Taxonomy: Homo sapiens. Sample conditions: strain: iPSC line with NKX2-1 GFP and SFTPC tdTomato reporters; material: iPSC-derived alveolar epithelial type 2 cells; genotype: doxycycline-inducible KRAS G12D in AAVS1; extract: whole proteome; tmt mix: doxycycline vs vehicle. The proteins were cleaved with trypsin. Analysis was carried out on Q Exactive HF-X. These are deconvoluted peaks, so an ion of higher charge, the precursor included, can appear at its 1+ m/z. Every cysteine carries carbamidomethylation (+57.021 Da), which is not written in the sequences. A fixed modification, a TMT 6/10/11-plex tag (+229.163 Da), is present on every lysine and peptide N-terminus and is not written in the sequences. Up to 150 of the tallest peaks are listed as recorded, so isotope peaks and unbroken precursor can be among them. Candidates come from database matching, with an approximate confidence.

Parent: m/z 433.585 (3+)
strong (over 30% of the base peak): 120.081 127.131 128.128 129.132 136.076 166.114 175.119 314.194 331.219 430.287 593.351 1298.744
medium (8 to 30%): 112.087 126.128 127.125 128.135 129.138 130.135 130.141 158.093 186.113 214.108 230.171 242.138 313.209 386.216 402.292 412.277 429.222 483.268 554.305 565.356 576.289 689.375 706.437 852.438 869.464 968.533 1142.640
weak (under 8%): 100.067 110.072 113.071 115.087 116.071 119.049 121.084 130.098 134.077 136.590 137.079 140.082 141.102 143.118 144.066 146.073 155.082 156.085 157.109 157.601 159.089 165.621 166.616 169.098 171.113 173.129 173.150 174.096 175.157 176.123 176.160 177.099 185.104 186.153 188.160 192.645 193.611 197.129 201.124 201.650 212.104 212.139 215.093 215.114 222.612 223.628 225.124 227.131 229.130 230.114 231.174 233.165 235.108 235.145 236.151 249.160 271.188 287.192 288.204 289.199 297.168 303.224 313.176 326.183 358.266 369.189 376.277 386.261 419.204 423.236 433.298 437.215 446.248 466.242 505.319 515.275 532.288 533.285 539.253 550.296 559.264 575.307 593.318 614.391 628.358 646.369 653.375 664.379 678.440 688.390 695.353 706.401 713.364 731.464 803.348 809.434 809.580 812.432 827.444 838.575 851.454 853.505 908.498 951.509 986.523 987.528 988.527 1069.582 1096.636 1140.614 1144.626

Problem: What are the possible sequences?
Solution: TVYLFDRR
Assignment confidence: secure, 99%
Competing matches: none

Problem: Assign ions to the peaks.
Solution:
  136.076 imm. Y
  430.287 b(2)+
  175.119 y(1)+
  166.114 y(2)++
  331.219 b(1)+
  593.351 b(3)+
  1298.744 parent+
  129.132 tag reporter
  314.194 y(2)-NH3+
  120.081 imm. F
  127.131 tag reporter
  128.128 tag reporter
  576.289 y(4)-NH3+
  126.128 tag reporter
  127.125 tag reporter
  130.135 tag reporter
  129.138 tag reporter
  130.141 tag reporter
  402.292 a(2)+
  230.171 whole tag
  128.135 tag reporter
  112.087 imm. R-NH3
  429.222 y(3)-NH3+
  565.356 a(3)+
  968.533 b(6)+
  554.305 b(7)-NH3++
  689.375 y(5)-NH3+
  852.438 y(6)-NH3+
  158.093 y(1)-NH3+
  412.277 b(2)-H2O+
  869.464 y(6)+
  313.209 y(2)-H2O+
  706.437 b(4)+
  303.224 a(1)+
  157.109 y(1)-H2O+
  706.401 y(5)+
  223.628 y(3)++
  575.307 y(4)-H2O+
  137.079 imm. Y iso1
  166.616 y(2)++ iso1
  951.509 y(7)-NH3+
  176.123 y(1)+ iso1
  419.204 internal FDR
  678.440 a(4)+
  446.248 y(3)+
  532.288 internal LFDR
  157.601 y(2)-NH3++
  215.114 y(3)-NH3++
  593.318 y(4)+
  688.390 y(5)-H2O+
  231.174 whole tag iso1
  851.454 y(6)-H2O+
  121.084 imm. F iso1
  853.505 b(5)+
  539.253 internal YLFD

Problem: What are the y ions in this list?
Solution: y1, y2, y3, y4, y5 and y6.

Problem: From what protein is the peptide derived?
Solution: Structural maintenance of chromosomes flexible hinge domain-containing protein 1 (SMCHD1, A6NHR9), residues 27 to 34.